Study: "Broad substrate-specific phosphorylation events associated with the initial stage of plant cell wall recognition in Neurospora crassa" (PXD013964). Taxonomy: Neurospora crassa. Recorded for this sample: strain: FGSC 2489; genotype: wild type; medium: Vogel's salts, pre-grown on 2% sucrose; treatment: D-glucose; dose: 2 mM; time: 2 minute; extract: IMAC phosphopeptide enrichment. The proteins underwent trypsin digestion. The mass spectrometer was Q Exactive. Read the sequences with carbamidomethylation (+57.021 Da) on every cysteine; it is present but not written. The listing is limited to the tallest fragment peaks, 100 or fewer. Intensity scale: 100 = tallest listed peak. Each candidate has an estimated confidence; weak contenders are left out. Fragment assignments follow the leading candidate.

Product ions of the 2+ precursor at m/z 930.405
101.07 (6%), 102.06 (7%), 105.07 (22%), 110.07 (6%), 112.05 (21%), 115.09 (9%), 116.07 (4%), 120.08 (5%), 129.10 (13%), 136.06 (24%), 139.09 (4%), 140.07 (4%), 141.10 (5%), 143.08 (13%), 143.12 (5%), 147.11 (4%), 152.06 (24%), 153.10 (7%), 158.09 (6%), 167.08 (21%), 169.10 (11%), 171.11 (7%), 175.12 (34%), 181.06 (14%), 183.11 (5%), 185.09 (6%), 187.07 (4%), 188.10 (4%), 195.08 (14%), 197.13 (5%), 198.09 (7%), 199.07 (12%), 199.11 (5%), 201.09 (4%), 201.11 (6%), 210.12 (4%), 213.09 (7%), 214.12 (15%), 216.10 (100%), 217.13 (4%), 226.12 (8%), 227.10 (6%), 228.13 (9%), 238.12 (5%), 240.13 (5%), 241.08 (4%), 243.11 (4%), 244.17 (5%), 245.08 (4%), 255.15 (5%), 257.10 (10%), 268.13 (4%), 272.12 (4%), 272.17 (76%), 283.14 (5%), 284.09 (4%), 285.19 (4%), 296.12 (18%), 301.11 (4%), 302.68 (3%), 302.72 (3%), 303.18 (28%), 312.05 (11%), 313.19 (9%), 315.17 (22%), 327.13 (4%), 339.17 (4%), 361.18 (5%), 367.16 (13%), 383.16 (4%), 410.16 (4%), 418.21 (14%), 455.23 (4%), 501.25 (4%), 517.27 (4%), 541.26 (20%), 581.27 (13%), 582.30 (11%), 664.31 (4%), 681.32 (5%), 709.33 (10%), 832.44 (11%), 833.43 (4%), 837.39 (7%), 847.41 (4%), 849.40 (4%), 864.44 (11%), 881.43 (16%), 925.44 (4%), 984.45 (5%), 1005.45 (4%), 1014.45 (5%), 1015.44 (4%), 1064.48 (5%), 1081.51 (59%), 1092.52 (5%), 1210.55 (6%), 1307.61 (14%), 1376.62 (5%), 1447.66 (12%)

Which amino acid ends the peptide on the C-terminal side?
Arginine [R].

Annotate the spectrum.
175.12 y1
361.18 y3
418.21 y4
581.27 y5
709.33 y6
837.39 y7
984.45 y8
1081.51 y9
541.26 y9(2+)
1210.55 y10
1307.61 y11
216.10 b2
315.17 b3
158.09 y1-NH3
1064.48 y9-NH3
1376.62 y12-H3PO4
1447.66 y13-H3PO4
198.09 b2-H2O
199.07 b2-NH3
455.23 b5-H3PO4
681.32 b7-H3PO4
925.44 b9-H3PO4
188.10 a2
501.25 internal PFQQ
664.31 internal PFQQY
101.07 Imm-Q
102.06 Imm-E
120.08 Imm-F

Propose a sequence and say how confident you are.
SQVAS[+79.9663]PEPFQQYGGER
Match confidence: 99%